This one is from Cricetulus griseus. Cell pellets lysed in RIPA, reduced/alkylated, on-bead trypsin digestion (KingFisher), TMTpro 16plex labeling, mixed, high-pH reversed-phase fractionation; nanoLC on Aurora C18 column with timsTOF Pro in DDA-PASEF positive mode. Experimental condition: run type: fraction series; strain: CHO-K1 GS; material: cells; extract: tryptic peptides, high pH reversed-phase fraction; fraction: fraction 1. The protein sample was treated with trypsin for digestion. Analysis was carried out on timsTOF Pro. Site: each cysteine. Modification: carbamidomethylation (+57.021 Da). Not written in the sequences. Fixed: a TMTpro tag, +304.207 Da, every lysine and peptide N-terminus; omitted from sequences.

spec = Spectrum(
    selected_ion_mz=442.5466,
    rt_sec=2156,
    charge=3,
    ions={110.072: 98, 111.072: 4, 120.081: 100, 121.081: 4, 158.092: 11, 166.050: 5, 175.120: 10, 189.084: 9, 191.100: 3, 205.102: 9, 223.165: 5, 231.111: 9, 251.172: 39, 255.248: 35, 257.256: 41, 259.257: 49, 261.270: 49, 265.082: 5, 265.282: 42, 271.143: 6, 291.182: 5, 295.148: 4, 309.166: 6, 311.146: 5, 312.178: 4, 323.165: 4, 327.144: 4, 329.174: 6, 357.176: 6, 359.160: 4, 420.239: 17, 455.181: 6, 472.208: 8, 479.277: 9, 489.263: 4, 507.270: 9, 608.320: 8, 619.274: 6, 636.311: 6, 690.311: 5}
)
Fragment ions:
175.120,y1 +R
312.178,y2 +H
472.208,y3 +C
619.274,y4 +F
690.311,y5 +A
420.239,b1 +D
507.270,b2 +S
636.311,b3 +E
158.092,y1-NH3
295.148,y2-NH3
455.181,y3-NH3
489.263,b2-H2O
479.277,a2
608.320,a3
110.072,immonium H
120.081,immonium F
Ranked matches:
  DSEAFCHR (99%)
PTMs: only the fixed ones
Elemental formula: C49[13C]7H85N15[15N]2O18S
Calculated monoisotopic mass: 1324.6155 Da
Precursor error: +1.9 ppm
Bonds covered: 7 of 7
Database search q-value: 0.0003
Residues whose order the peaks leave open: none